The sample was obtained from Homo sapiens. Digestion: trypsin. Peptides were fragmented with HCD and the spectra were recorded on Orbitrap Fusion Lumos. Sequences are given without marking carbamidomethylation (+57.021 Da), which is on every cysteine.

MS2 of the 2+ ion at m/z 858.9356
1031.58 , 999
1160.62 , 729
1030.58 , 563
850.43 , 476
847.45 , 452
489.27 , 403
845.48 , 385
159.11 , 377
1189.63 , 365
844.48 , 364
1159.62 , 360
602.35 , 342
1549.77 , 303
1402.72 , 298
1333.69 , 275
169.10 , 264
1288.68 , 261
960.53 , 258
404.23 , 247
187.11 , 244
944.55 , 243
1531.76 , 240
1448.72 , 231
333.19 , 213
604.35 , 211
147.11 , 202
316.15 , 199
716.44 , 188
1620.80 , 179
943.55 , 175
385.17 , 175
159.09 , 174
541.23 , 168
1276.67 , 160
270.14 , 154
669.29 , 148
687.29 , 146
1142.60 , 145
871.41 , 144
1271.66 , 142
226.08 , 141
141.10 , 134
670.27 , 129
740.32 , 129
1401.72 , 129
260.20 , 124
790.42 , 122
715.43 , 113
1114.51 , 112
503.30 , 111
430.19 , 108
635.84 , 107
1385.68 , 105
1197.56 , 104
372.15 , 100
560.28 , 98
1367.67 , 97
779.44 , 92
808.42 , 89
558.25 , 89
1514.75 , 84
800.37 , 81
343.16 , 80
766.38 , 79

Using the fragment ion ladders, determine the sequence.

The 2+ precursor at m/z 858.9356 corresponds to a neutral mass of 1715.857 Da.

The y series is read from the C-terminus and starts from water plus a proton (19.018):
y1 147.11: +128.09 = K
y2 260.20: +113.09 = L/I
y4 489.27: +229.07 = a gap, perhaps D + N
y5 602.35: +113.08 = L/I
y6 715.43: +113.08 = L/I
y7 844.48: +129.05 = E
y8 943.55: +99.07 = V
y9 1030.58: +87.03 = S
y10 1159.62: +129.04 = E
y12 1401.72: +242.10 = a gap, perhaps N + Q
Last y ion to MH+: 315.14 = a gap of unknown composition

b ladder from the N-terminus, baseline proton = 1.007:
b2 187.11: +186.10 = a gap, perhaps S + V
b3 316.15: +129.04 = E
b4 430.19: +114.04 = N
b5 558.25: +128.06 = Q
b6 687.29: +129.04 = E

From these steps alone: [186.10]ENQESVELL[229.07]LK. I and L are not distinguished.

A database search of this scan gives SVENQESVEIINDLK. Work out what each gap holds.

186.10 = SV (calculated 186.100)
229.07 = ND (calculated 229.070)
Peptide mass: 1715.858 Da (calculated).

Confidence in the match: 0.99
Fragment ions: 147.11 [y1+], 159.11 [a2+], 169.10 [b2-H2O+], 187.11 [b2+], 260.20 [y2+], 316.15 [b3+], 343.16 [internal VEN], 372.15 [internal ENQ], 430.19 [b4+], 489.27 [y4+], 541.23 [b5-NH3+], 558.25 [b5+], 602.35 [y5+], 669.29 [b6-H2O+], 670.27 [b6-NH3+], 687.29 [b6+], 715.43 [y6+], 844.48 [y7+], 845.48 [y7+ M+1], 850.43 [precursor-NH3++], 943.55 [y8+], 1030.58 [y9+], 1142.60 [y10-NH3+], 1159.62 [y10+], 1401.72 [y12+]